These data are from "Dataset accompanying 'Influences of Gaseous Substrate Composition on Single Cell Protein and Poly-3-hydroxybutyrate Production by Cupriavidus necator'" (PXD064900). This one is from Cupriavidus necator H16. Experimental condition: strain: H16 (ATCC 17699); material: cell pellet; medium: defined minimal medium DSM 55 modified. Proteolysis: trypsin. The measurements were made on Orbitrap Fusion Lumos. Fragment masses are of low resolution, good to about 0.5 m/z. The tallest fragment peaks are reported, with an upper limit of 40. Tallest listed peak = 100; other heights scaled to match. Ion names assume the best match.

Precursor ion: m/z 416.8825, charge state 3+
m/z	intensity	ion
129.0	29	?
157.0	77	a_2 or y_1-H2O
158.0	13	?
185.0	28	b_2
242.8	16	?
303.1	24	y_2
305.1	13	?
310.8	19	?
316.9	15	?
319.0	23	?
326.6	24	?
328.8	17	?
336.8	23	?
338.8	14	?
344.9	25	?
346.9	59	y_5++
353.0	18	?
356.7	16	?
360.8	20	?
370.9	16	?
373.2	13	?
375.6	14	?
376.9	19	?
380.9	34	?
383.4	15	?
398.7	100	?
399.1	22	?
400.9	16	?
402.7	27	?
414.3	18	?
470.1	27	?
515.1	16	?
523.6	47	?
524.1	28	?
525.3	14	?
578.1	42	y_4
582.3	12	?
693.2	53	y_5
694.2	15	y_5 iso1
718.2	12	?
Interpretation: ALQDKDFQQR
Posterior probability: 90%
Mods: none
Calculated monoisotopic mass: 1247.6258 Da
Precursor mass error: -0.1 ppm
Bonds covered: 4 of 9
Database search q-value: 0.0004
Source protein: Probable extra-cytoplasmic solute receptor (H16_A0592, Q0KE31)
Residues: 273-282
Protein's organism: Cupriavidus necator
Neutral mass: 1247.626 Da
Residues whose order the peaks leave open: A1-L2, Q3-K5, F7-Q8, Q9-R10